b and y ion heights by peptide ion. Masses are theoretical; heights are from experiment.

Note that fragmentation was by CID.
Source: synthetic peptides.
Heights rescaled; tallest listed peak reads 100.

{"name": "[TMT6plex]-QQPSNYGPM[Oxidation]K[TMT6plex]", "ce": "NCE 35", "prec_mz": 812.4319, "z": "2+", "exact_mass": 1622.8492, "MZ": [1266.635, 1248.588, 1138.576, 1101.553, 1041.524, 1004.500, 954.492, 947.478, 840.449, 784.415, 677.385, 670.372, 633.821, 620.364, 583.340, 569.792, 486.287, 376.276, 358.229], "rel": [16, 10, 82, 2, 5, 29, 6, 41, 12, 30, 30, 8, 2, 13, 2, 2, 100, 19, 45], "ann": ["y9", "b9", "y8", "b8", "y7", "b7", "y6", "b6", "y5", "b5", "y4", "b4", "y9++", "y3", "b3", "y8++", "b2", "y1", "b1"]}

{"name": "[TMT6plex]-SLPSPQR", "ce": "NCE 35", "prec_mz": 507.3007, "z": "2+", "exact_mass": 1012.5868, "MZ": [839.482, 711.424, 697.399, 614.371, 584.315, 527.339, 487.262, 430.286, 400.230, 349.203, 317.202, 303.178, 244.135, 175.119], "rel": [50, 2, 20, 100, 74, 4, 14, 63, 14, 2, 36, 2, 2, 27], "ann": ["b6", "b5", "y6", "b4", "y5", "b3", "y4", "b2", "y3", "y6++", "b1", "y2", "y4++", "y1"]}

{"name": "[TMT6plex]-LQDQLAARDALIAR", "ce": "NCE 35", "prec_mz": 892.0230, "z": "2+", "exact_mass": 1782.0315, "MZ": [1608.927, 1537.890, 1440.792, 1424.806, 1312.733, 1311.722, 1240.685, 1197.706, 1125.658, 1069.648, 969.557, 956.564, 898.520, 827.482, 814.489, 804.967, 769.449, 720.900, 714.398, 712.907, 658.388, 656.365, 620.846, 599.357, 586.340, 563.333, 543.361, 472.324, 471.313, 443.267, 359.240, 343.254], "rel": [17, 6, 5, 3, 2, 2, 98, 43, 9, 3, 7, 4, 5, 99, 43, 34, 21, 5, 12, 20, 18, 10, 19, 69, 97, 3, 100, 7, 10, 2, 5, 12], "ann": ["b13", "b12", "y13", "b11", "y12", "b10", "b9", "y11", "b8", "y10", "b7", "y9", "b6", "b5", "y7", "b13++", "b12++", "y13++", "b4", "b11++", "y6", "b10++", "b9++", "y11++", "b3", "b8++", "y5", "y4", "b2", "y8++", "y3", "b1"]}

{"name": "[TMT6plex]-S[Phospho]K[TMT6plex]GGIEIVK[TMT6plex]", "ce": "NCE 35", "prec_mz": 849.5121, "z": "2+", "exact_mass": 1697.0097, "MZ": [1322.749, 1301.856, 1223.680, 1110.596, 981.553, 944.598, 887.576, 868.469, 830.555, 811.448, 754.426, 717.471, 661.878, 651.431, 612.344, 588.428, 491.280, 475.344, 444.292, 397.169, 376.276, 359.239], "rel": [40, 33, 14, 25, 10, 41, 10, 8, 7, 22, 64, 27, 54, 100, 6, 66, 4, 30, 2, 12, 71, 6], "ann": ["b8", "y8", "b7", "b6", "b5", "y7", "y6", "b4", "y5", "b3", "b2", "y4", "b8++", "y8++", "b7++", "y3", "b5++", "y2", "y6++", "b1", "y1", "y4++"]}

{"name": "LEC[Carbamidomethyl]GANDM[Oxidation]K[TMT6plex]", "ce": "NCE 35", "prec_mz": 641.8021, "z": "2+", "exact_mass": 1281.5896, "MZ": [1040.470, 907.328, 880.440, 823.418, 760.293, 752.381, 585.260, 531.223, 523.311, 520.739, 460.186, 403.165, 376.276, 243.134], "rel": [5, 3, 14, 4, 4, 20, 6, 8, 18, 100, 2, 9, 12, 2], "ann": ["y7", "b8", "y6", "y5", "b7", "y4", "y8++", "b5", "y2", "y7++", "b4", "b3", "y1", "b2"]}

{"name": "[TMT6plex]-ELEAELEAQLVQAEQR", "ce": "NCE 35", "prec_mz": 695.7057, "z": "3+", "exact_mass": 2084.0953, "MZ": [1454.794, 1355.726, 1242.641, 1114.583, 1043.546, 1042.564, 971.527, 914.503, 863.952, 843.468, 801.419, 742.889, 730.384, 672.377, 642.849, 631.316, 601.339, 586.307, 503.257, 486.267, 472.297, 432.220, 359.213, 316.162, 303.178], "rel": [10, 5, 10, 12, 24, 5, 15, 20, 5, 24, 27, 5, 100, 15, 5, 100, 10, 5, 78, 12, 2, 49, 2, 5, 27], "ann": ["b11", "b10", "b9", "b8", "b7", "y9", "y8", "b6", "y15++", "y7", "b5", "y13++", "y6", "b4", "y11++", "y5", "b3", "y10++", "y4", "y8++", "b2", "y3", "b1", "y5++", "y2"]}

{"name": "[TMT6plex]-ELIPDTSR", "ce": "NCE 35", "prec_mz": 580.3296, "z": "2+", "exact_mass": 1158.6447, "MZ": [985.540, 898.508, 801.446, 797.461, 688.362, 585.381, 575.278, 472.297, 363.199, 359.213, 344.685, 262.151, 175.119], "rel": [6, 4, 12, 100, 6, 27, 8, 32, 99, 13, 5, 1, 6], "ann": ["b7", "b6", "y7", "b5", "y6", "b3", "y5", "b2", "y3", "b1", "y6++", "y2", "y1"]}

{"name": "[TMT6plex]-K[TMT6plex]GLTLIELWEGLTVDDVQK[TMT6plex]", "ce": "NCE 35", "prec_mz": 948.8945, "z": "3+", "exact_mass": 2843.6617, "MZ": [1760.927, 1641.998, 1631.884, 1518.800, 1512.955, 1332.721, 1326.876, 1235.204, 1213.792, 1203.678, 1171.175, 1146.657, 1129.628, 1121.640, 1101.117, 1084.749, 1064.127, 1044.575, 1033.573, 1006.613, 994.051, 971.665, 957.079, 937.509, 932.525, 906.555, 880.967, 858.581, 850.013, 833.457, 821.503, 816.446, 759.904, 757.534, 718.430, 666.864, 663.942, 644.450, 607.400, 603.403, 602.343, 587.428, 573.832, 542.878, 517.290, 504.334, 486.336, 429.794, 417.232, 379.270, 376.276, 359.718], "rel": [1, 2, 1, 5, 5, 14, 11, 32, 11, 34, 35, 11, 6, 28, 8, 13, 27, 5, 43, 14, 7, 5, 13, 10, 40, 90, 7, 41, 100, 71, 87, 11, 9, 43, 25, 3, 73, 9, 49, 12, 7, 5, 2, 12, 3, 13, 10, 5, 1, 1, 35, 2], "ann": ["y13", "b10", "y12", "y11", "b9", "y10", "b8", "b18++", "b7", "y9", "b17++", "y8", "y18++", "b16++", "y17++", "b6", "b15++", "y16++", "y7", "b14++", "y15++", "b5", "b13++", "y14++", "y6", "b12++", "y13++", "b4", "b11++", "y5", "b10++", "y12++", "y11++", "b3", "y4", "y10++", "b8++", "b2", "b7++", "y3", "y9++", "b1", "y8++", "b6++", "y7++", "y2", "b5++", "b4++", "y5++", "b3++", "y1", "y4++"]}

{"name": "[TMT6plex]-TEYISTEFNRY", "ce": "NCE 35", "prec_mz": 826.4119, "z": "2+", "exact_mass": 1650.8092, "MZ": [1321.606, 1314.641, 1200.599, 1192.563, 1053.530, 1029.500, 924.488, 916.416, 736.408, 735.875, 728.336, 661.307, 623.324, 599.294, 596.785, 460.260, 458.712, 452.225, 338.182, 331.218], "rel": [34, 17, 22, 78, 78, 46, 15, 61, 93, 100, 15, 12, 63, 61, 7, 46, 2, 2, 5, 12], "ann": ["y10", "b9", "b8", "y9", "b7", "y8", "b6", "y7", "b4", "b10++", "y5", "y10++", "b3", "y4", "y9++", "b2", "y7++", "y3", "y2", "b1"]}

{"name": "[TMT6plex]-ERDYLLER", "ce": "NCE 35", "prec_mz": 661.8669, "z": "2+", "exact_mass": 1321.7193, "MZ": [1148.615, 1019.572, 964.521, 906.488, 808.420, 793.404, 693.393, 630.341, 574.811, 530.330, 515.314, 510.290, 482.764, 453.748, 417.246, 397.206, 359.213, 304.162], "rel": [61, 10, 5, 6, 22, 3, 100, 83, 42, 5, 12, 11, 22, 3, 3, 2, 10, 3], "ann": ["b7", "b6", "y7", "b5", "y6", "b4", "y5", "b3", "b7++", "y4", "b2", "b6++", "y7++", "b5++", "y3", "b4++", "b1", "y2"]}

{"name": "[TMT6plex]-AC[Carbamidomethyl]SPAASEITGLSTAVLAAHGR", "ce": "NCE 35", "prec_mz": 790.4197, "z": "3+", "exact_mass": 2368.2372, "MZ": [1474.741, 1387.709, 1366.780, 1274.625, 1253.696, 1217.603, 1152.648, 1116.556, 1098.070, 1095.627, 1069.559, 1003.472, 982.543, 955.010, 911.495, 895.511, 874.429, 862.968, 827.450, 794.463, 791.931, 748.415, 723.426, 716.360, 683.894, 645.323, 627.352, 624.358, 576.828, 548.270, 511.274, 491.775, 461.238, 448.259, 440.236, 369.199, 301.207], "rel": [2, 10, 5, 14, 24, 22, 38, 45, 7, 14, 24, 66, 88, 3, 5, 66, 29, 14, 7, 10, 2, 10, 100, 48, 14, 3, 22, 76, 12, 29, 72, 12, 7, 5, 40, 22, 3], "ann": ["b13", "b12", "y14", "b11", "y13", "b10", "y12", "b9", "b21++", "y11", "b20++", "b8", "y10", "y20++", "y19++", "y9", "b7", "y18++", "y17++", "y8", "y16++", "y15++", "y7", "b5", "y14++", "b4", "y13++", "y6", "y12++", "b3", "y5", "y10++", "b2", "y9++", "y4", "y3", "b1"]}